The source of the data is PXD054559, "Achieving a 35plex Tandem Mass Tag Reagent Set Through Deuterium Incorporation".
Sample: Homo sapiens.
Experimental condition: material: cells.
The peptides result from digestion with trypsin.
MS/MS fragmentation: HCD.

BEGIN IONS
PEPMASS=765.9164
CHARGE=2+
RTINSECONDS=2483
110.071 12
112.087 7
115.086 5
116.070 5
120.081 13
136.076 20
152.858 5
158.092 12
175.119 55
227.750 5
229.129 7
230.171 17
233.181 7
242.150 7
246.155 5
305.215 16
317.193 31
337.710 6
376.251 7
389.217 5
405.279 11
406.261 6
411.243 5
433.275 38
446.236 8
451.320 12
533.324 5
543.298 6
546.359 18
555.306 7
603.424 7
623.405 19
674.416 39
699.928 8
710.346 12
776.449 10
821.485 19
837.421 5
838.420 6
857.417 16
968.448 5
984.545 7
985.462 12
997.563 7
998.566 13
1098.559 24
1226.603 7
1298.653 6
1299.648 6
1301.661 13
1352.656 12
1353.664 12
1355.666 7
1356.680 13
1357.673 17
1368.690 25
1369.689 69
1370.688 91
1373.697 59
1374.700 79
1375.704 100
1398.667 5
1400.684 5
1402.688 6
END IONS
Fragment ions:
  175.119 y1 +R
  246.155 y2 +A
  317.193 y3 +A
  446.236 y4 +E
  710.346 y6 +YT
  857.417 y7 +F
  1098.559 y9 +LQ
  433.275 b1 +[+304.2071]-Q
  546.359 b2 +L
  674.416 b3 +Q
  821.485 b4 +F
  984.545 b5 +Y
  158.092 y1-NH3
  229.129 y2-NH3
  968.448 y8-NH3
  405.279 a1
  389.217 internal-LQF
  112.087 imm. R-NH3
  120.081 imm. F
  136.076 imm. Y
  305.215 cleaved tag
Candidate: [+304.2071]-QLQFYTEAAR
Certainty: 99%
Lower-ranked matches: n/a
Modifications: a TMTpro tag on the N-terminus | Chemical formula: C63[13C]7H108N16[15N]2O20 | Intensity explained: 33% | Neutral mass: 1529.818 Da